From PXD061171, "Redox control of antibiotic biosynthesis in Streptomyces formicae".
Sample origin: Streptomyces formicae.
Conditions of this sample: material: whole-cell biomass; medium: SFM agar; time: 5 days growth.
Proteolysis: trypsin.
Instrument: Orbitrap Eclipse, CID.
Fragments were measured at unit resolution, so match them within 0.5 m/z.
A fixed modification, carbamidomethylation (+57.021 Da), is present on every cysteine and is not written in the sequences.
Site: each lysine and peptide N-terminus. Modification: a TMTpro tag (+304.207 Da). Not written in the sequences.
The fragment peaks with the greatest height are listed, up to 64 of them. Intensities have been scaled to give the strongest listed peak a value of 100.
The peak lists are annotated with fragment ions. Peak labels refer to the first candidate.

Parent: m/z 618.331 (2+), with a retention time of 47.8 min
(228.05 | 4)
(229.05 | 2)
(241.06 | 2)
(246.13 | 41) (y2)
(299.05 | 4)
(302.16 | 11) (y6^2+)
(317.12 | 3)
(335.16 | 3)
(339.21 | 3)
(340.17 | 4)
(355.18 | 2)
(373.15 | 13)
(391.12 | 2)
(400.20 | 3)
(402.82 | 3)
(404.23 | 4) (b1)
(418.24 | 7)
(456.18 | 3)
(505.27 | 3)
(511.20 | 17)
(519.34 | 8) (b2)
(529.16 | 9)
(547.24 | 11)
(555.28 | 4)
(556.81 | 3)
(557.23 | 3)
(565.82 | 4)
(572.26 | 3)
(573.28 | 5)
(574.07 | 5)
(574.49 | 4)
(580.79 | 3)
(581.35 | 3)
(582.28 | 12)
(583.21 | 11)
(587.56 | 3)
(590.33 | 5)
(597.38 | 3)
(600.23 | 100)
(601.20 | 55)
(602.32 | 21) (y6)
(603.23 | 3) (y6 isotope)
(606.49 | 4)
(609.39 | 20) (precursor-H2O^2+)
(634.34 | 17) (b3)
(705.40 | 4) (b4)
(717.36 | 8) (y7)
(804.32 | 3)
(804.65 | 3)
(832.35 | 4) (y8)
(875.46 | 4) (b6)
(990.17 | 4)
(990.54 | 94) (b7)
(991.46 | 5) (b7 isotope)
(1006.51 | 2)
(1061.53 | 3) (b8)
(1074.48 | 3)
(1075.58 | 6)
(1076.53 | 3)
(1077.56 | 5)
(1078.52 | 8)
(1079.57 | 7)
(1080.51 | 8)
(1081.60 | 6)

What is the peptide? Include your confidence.
VDDAVADAR
Chance of being right: 0.99

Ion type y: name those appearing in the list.
y2, y6, y7 and y8.